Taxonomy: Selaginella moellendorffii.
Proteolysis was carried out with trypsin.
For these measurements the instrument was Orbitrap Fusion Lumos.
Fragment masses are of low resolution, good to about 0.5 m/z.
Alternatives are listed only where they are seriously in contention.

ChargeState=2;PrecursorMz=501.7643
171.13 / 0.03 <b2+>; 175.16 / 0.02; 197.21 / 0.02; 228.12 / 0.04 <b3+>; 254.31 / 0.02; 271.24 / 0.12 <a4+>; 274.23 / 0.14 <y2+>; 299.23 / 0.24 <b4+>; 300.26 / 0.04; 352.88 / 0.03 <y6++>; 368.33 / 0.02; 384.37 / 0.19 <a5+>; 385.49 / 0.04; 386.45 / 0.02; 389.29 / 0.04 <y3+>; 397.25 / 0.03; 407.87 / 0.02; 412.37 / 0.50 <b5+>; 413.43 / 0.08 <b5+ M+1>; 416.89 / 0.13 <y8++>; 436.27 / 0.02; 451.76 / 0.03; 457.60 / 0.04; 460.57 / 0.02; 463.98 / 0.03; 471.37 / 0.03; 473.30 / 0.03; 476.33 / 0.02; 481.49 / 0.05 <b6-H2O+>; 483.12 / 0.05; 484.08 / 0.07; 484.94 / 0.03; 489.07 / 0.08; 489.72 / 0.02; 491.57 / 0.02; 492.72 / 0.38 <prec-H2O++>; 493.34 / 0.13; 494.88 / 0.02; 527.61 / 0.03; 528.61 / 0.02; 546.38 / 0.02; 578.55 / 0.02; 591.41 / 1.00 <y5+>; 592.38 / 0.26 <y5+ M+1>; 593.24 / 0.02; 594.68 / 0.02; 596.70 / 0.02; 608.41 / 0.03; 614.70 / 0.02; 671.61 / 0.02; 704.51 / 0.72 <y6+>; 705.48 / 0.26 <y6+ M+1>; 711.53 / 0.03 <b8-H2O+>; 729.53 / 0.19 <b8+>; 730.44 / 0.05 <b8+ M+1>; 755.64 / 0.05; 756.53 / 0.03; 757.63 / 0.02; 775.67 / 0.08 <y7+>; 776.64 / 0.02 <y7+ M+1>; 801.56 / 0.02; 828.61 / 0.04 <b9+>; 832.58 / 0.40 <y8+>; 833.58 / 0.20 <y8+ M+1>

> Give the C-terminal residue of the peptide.
Arginine, symbol R.

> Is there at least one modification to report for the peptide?
None.

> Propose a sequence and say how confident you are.
GLGAISDDVR - 0.99

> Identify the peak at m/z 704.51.
It is y6+ at m/z 704.51: the last 6 residues (ISDDVR), charge 1+.